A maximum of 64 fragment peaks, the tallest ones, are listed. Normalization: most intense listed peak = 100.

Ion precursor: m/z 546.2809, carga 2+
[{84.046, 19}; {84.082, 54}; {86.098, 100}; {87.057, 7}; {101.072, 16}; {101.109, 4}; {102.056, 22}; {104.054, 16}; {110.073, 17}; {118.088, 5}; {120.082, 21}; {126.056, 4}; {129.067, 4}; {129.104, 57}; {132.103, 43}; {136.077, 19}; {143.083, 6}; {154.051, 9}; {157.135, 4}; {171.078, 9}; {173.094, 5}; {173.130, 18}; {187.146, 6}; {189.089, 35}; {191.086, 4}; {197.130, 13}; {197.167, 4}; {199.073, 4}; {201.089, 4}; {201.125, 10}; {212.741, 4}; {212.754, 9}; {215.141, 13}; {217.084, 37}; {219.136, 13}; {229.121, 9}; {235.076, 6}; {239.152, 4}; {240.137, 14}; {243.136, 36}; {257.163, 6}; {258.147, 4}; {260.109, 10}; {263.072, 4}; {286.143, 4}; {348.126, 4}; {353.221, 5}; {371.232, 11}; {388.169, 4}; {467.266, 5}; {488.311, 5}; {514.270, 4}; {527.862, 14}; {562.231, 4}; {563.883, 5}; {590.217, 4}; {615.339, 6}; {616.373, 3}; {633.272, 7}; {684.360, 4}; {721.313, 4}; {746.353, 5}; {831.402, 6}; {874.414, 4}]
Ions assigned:
ion	m/z
y1 +L	132.10
y4 +KVE	488.31
y5 +Q	616.37
b2 +SE	217.08
b3 +M	348.13
y2-H2O	243.14
b2-H2O	199.07
a2	189.09
internal MQQ	388.17
imm. E-H2O	84.05
imm. K-NH3	84.08
imm. L/I	86.10
imm. Q	101.07
imm. K	101.11
imm. E	102.06
imm. M	104.05
Likeliest peptide: SEMQQKVEL
Confidence in the match: very strong
Modifications: none; Formula: C45H78N12O17S; Mass error: +13.2 ppm; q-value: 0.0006; Protein match: Ninein (NIN, Q8N4C6); Position in protein: 1503-1511; Organism: Homo sapiens
Likely co-fragmented peptide: REM[+15.9949]EALQSL [z=2] - y2 219.14, b4 562.23, b5 633.27, b6 746.35, b7 874.41

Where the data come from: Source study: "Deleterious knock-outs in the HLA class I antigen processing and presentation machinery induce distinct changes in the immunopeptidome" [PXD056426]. Sample: Homo sapiens. The study examines how knocking out single genes of the HLA class I antigen processing and presentation machinery (B2M, TAP1, TAP2, TAPBP, IRF2, PDIA3, ERAP1, GANAB, SPPL3, CANX, CALR) in isogenic HAP1 cells changes the presented immunopeptidome compared with wild type cells. Three biological replicates per clone were immunoprecipitated for HLA-I peptides and measured by DDA and DIA, alongside shotgun proteomics. Sample conditions: strain: HAP1; material: cultured cells; extract: HLA class I immunopeptides (W6/32 immunoprecipitation). Digestion enzyme: none used. How were the spectra acquired? On Q Exactive HF, using HCD.